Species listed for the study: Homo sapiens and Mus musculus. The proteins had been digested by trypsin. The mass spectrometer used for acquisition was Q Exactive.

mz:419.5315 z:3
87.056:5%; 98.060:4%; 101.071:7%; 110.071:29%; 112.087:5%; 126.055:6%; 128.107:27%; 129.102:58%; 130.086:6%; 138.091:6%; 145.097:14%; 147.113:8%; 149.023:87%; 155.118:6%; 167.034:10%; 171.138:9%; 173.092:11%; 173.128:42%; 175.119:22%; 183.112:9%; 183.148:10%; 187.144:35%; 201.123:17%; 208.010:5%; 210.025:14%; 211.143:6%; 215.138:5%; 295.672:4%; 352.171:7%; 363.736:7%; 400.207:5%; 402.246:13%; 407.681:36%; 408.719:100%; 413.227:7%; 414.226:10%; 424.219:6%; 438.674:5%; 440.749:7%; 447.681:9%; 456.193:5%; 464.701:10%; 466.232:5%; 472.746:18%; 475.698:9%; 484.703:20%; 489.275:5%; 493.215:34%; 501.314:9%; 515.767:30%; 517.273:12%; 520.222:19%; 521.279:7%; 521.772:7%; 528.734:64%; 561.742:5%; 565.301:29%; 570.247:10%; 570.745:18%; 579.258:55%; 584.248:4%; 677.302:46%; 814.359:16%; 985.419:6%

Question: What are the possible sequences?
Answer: VTAGNHC[Carbamidomethyl]DNLR
ID confidence: confident, 99%

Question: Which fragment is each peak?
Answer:
- Imm-N, 87.056
- Imm-H, 110.071
- Imm-R-NH3, 112.087
- internal TA-CO, 145.097
- internal TA, 173.092
- a2, 173.128
- y1, 175.119
- b2-H2O, 183.112
- b2, 201.123
- y3, 402.246
- y6(2+), 407.681
- y7-NH3(2+), 456.193
- y7(2+), 464.701
- y8-NH3(2+), 484.703
- y8(2+), 493.215
- y4, 517.273
- y9-NH3(2+), 520.222
- y9(2+), 528.734
- y10-H2O(2+), 570.247
- y10-NH3(2+), 570.745
- y10(2+), 579.258
- y5, 677.302
- y6, 814.359
- y8, 985.419

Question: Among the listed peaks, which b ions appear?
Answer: b2.

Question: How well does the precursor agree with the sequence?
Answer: The calculated m/z is 419.5315, so the error is -0.1 ppm.

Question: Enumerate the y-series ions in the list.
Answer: y1, y3, y4, y5, y6, y7, y8, y9 and y10.

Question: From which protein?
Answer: Keratin, type II cuticular Hb2 (KRT82, Q9NSB4, Homo sapiens), residues 320 to 330.